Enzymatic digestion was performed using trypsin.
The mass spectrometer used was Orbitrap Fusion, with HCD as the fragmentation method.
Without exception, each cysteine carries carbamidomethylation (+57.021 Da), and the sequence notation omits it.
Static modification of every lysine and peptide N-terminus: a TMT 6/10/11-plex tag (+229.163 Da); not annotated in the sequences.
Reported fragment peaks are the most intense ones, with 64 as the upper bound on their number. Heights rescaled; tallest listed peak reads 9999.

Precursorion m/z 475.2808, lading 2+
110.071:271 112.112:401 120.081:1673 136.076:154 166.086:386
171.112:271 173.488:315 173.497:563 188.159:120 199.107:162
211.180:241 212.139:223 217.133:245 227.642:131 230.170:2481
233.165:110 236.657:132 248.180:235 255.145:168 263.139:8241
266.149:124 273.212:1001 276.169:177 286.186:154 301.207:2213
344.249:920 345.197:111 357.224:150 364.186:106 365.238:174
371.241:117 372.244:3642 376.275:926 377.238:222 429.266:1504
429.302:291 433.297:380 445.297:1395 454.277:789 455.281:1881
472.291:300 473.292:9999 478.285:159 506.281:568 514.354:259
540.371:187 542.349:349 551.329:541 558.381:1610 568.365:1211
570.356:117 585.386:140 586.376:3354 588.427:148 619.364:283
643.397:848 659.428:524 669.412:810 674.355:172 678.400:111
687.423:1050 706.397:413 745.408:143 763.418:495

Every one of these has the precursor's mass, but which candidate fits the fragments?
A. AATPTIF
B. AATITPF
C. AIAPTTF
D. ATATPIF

AATITPF, listed as B. Tally of matched b and y ions: 5 for A, 8 for B, 2 for C and 3 for D.

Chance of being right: 0.98
Fragment annotation:
F immonium 120.08
y(1) 166.09
internal TP-CO 171.11
internal TP 199.11
intact tag 230.17
y(2) 263.14
a(1) 273.21
b(1) 301.21
a(2) 344.25
y(3) 364.19
b(2) 372.24
a(3) 445.30
b(3)-H2O 455.28
b(3) 473.29
a(4) 558.38
b(4)-H2O 568.37
b(4) 586.38
a(5) 659.43
b(5)-H2O 669.41
b(5) 687.42